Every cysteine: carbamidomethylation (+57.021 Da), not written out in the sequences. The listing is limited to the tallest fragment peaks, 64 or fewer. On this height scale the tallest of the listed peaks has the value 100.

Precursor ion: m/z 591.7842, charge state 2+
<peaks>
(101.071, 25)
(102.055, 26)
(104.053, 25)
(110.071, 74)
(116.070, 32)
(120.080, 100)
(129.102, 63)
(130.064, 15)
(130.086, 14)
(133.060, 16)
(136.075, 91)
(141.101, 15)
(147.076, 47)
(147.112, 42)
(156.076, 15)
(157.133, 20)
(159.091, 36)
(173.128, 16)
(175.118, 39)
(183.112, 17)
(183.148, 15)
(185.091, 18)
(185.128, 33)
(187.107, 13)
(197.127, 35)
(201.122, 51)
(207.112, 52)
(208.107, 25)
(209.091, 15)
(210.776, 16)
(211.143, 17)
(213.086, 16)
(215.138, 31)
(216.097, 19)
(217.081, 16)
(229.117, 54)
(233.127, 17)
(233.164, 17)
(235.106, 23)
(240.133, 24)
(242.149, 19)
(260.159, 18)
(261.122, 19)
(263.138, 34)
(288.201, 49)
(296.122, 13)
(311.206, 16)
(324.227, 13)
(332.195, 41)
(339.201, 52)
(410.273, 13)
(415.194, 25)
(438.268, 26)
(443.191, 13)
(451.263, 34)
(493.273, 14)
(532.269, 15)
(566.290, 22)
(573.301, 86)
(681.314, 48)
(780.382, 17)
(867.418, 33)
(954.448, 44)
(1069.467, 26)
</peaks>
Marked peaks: 175.118 is y1 +R | 288.201 is y2 +L | 451.263 is y3 +Y | 566.290 is y4 +D | 681.314 is y5 +D | 780.382 is y6 +V | 867.418 is y7 +S | 954.448 is y8 +S | 1069.467 is y9 +D | 229.117 is b2 +LD | 201.122 is a2 | 136.075 is immonium Y
Sequences that fit: {"LDSSVDDYLR": "confident, 99%"}
Calculated monoisotopic mass: 1181.5564 Da
Precursor mass error: -2.2 ppm
Share of listed intensity explained: 26%
Bonds covered: 9 of 9
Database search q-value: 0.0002
Neutral mass: 1181.554 Da
Residues whose order the peaks leave open: none

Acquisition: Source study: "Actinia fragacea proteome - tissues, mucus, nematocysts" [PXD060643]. Material from Actinia fragacea was analysed. Recorded for this sample: extract: SDT buffer protein extract, trypsin digest. The protease here was trypsin. Instrument: Q Exactive HF; fragmentation: HCD.